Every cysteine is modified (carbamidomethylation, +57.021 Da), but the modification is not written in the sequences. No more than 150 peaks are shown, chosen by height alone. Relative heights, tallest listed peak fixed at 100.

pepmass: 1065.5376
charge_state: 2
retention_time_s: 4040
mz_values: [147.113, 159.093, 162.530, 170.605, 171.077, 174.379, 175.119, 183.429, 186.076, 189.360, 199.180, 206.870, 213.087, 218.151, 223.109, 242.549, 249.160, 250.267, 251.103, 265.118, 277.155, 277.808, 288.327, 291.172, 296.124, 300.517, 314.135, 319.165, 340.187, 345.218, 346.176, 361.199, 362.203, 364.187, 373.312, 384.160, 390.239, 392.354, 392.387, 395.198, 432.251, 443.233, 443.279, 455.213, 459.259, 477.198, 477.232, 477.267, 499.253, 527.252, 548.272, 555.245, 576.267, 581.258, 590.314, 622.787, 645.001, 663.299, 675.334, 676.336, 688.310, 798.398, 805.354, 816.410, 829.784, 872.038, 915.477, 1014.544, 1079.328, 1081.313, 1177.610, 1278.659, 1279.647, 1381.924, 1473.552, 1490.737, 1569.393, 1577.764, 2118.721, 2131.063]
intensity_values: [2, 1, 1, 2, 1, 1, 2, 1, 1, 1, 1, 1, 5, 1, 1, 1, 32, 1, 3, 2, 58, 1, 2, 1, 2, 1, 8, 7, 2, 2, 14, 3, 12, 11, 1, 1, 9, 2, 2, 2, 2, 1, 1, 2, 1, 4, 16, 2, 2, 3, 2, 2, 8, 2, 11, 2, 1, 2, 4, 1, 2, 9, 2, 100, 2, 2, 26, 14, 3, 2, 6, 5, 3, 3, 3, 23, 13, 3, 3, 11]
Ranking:
  LYIYSPDTYVVPELDGSAK: near certain
Modified residues: none
Elemental formula: C99H148N20O32
Calculated monoisotopic mass: 2129.0569 Da
Error: +1.8 ppm
Explained intensity: 78%
Bonds covered: 14 of 18
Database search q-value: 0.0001
Peak assignments:
816.410: y8
277.155: b2
249.160: a2
915.477: y9
1490.737: y14
477.232: y5
346.176: int(IYS-H2O)
1014.544: y10
362.203: y4
590.314: y6
364.187: int(IYS)
390.239: b3
798.398: y8-H2O
314.135: int(PDT)
576.267: int(PDTYV)
1177.610: y11
1278.659: y12
213.087: int(PD)
675.334: int(PDTYVV)
477.198: int(PDTY)
527.252: int(YIYS)
1577.764: y15
251.103: int(YS)
147.113: y1
455.213: int(PELD)
296.124: int(PDT-H2O)
340.187: int(PEL)
265.118: int(TY)
459.259: int(YVVP)
218.151: y2
223.109: int(YS-CO)
676.336: int(PDTYVV) 13C

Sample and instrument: The sample derives from Schistosoma mansoni. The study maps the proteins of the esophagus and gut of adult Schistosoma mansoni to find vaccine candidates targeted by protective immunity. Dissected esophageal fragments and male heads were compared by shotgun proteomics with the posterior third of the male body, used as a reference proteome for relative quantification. Conditions of this sample: material: esophageal fragment; time: adult, 45 days after mouse infection. Enzyme: trypsin.